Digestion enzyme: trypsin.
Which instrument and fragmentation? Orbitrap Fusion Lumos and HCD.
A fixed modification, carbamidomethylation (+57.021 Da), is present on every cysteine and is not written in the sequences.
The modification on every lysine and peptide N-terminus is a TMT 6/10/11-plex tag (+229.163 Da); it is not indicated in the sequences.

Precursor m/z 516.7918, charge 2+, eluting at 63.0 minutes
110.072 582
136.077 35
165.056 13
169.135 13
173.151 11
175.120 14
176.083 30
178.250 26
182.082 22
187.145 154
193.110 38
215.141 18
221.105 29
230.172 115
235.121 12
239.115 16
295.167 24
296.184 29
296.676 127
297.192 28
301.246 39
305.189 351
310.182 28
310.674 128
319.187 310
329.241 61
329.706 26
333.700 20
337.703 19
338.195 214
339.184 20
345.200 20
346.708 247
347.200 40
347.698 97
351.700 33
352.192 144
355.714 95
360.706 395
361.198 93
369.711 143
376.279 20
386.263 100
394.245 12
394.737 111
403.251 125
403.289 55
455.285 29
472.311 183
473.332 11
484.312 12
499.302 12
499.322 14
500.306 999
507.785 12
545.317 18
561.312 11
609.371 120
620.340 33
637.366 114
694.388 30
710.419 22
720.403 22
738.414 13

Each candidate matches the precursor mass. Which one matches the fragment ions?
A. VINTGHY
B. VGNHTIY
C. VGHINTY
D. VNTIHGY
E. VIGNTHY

B fits best.

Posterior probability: 95%
Fragment annotation:
  182.082 y1
  295.167 y2
  329.241 b1
  386.263 b2
  500.306 b3
  637.366 b4
  319.187 b4^2+
  738.414 b5
  369.711 b5^2+
  620.340 b4-NH3
  310.182 b4-H2O^2+
  310.674 b4-NH3^2+
  720.403 b5-H2O
  360.706 b5-H2O^2+
  361.198 b5-NH3^2+
  301.246 a1
  472.311 a3
  609.371 a4
  710.419 a5
  507.785 prec-H2O^2+
  187.145 int(TI-CO)
  215.141 int(TI)
  221.105 int(HT-H2O)
  239.115 int(HT)
  110.072 Imm-H
  136.077 Imm-Y
  230.172 tag ion